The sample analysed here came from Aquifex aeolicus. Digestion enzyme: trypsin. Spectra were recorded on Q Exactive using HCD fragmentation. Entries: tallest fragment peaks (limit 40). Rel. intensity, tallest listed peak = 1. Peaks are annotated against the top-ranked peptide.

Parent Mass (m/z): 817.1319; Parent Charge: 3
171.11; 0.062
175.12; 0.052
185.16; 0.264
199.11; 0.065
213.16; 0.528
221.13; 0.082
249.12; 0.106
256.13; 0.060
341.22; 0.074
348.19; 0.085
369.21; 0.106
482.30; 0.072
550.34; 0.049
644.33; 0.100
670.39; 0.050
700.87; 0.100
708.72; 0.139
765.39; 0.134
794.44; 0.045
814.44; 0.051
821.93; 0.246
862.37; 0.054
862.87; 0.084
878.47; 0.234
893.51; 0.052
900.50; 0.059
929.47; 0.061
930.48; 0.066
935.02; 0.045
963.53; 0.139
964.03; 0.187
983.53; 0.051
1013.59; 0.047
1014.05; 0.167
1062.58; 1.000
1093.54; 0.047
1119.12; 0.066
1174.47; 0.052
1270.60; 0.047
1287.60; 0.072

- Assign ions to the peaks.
  internal GL	171.11
y1+	175.12
a2+	185.16
internal PT	199.11
b2+	213.16
internal PTG	256.13
internal IPTG	369.21
internal PTGLI	482.30
y11++	644.33
y12++	700.87
y19+++	708.72
y13++	765.39
y14++	821.93
y15++	878.47
y16++	935.02
y17++	963.53
y17++ isotope	964.03
y18++	1014.05
y19++	1062.58
y20++	1119.12

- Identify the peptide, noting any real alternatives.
  1. VLIPTGLILEIPEGYEGQVRPR (99%)